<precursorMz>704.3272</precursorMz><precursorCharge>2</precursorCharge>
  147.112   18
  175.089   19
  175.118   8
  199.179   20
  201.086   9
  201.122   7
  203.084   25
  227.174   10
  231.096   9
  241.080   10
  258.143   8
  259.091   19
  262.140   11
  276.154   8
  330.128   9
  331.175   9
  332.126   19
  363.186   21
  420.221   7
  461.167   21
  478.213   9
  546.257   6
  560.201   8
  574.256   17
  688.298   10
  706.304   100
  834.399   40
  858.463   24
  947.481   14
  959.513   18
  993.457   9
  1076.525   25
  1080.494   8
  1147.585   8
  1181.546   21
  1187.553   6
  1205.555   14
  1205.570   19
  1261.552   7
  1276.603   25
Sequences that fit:
1. MAEELKPMDTDK: very high
Modified residues: none
Molecular formula: C58H98N14O22S2
Monoisotopic mass: 1406.6422 Da
Precursor error: -1.6 ppm
Intensity explained: 73%
Species: Homo sapiens
Measured neutral mass: 1406.640 Da
Residues the ladder does not order: P7-M8
Labelled peaks:
  147.112   18 = y1
  175.089   19 = a2
  175.118   8 = n/a
  199.179   20 = n/a
  201.086   9 = internal AE
  201.122   7 = n/a
  203.084   25 = b2
  227.174   10 = n/a
  231.096   9 = internal EE-CO
  241.080   10 = internal EE-H2O
  258.143   8 = n/a
  259.091   19 = internal EE
  262.140   11 = y2
  276.154   8 = n/a
  330.128   9 = internal AEE
  331.175   9 = n/a
  332.126   19 = b3
  363.186   21 = y3
  420.221   7 = n/a
  461.167   21 = b4
  478.213   9 = y4
  546.257   6 = a5
  560.201   8 = internal PMDTD
  574.256   17 = b5
  688.298   10 = y6-H2O
  706.304   100 = y6
  834.399   40 = y7
  858.463   24 = n/a
  947.481   14 = y8
  959.513   18 = n/a
  993.457   9 = n/a
  1076.525   25 = y9
  1080.494   8 = n/a
  1147.585   8 = n/a
  1181.546   21 = n/a
  1187.553   6 = y10-H2O
  1205.555   14 = n/a
  1205.570   19 = y10
  1261.552   7 = b11
  1276.603   25 = y11

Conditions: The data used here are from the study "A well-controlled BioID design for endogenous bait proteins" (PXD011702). Taxon: Homo sapiens. The sample: strain: HCT116; material: cells; treatment: doxorubicin and biotin; dose: doxorubicin 1 µM; biotin 50 µM; time: 24 h; medium: McCoy's 5A with dialyzed FBS; extract: streptavidin enrichment of biotinylated proteins. Digestion enzyme: trypsin. Acquisition was done on Q Exactive. Multiply charged fragments may be listed at their singly charged m/z, since the data were charge-deconvoluted.